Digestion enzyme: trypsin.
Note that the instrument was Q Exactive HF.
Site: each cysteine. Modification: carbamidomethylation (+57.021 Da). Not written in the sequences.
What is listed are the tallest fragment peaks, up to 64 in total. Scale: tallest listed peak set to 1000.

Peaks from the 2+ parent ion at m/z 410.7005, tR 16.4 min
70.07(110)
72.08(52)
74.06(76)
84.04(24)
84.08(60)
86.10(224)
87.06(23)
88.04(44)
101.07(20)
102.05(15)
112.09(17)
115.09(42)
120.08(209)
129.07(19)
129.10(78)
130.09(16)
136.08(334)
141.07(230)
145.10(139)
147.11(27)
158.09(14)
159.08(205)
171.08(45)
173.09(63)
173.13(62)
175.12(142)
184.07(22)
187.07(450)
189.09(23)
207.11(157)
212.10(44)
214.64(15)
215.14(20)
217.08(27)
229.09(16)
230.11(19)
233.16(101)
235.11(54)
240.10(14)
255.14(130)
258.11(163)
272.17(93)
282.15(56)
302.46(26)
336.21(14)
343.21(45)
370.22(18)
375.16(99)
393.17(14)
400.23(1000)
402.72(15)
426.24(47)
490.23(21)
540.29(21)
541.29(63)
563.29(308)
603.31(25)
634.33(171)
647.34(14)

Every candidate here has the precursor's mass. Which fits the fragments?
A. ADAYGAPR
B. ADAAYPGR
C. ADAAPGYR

Pick A, ADAYGAPR.

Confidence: 99%
Assignments: Imm-P 70.07 | Imm-D 88.04 | int. GA-CO 101.07 | Imm-R-NH3 112.09 | int. GA 129.07 | Imm-Y 136.08 | y(1)-NH3 158.09 | a(2) 159.08 | y(1) 175.12 | b(2) 187.07 | int. AY-CO 207.11 | a(3) 230.11 | int. AY 235.11 | b(3)-H2O 240.10 | y(2)-NH3 255.14 | b(3) 258.11 | y(2) 272.17 | y(5)^2+ 282.15 | y(3) 343.21 | y(4) 400.23 | y(5) 563.29 | y(6) 634.33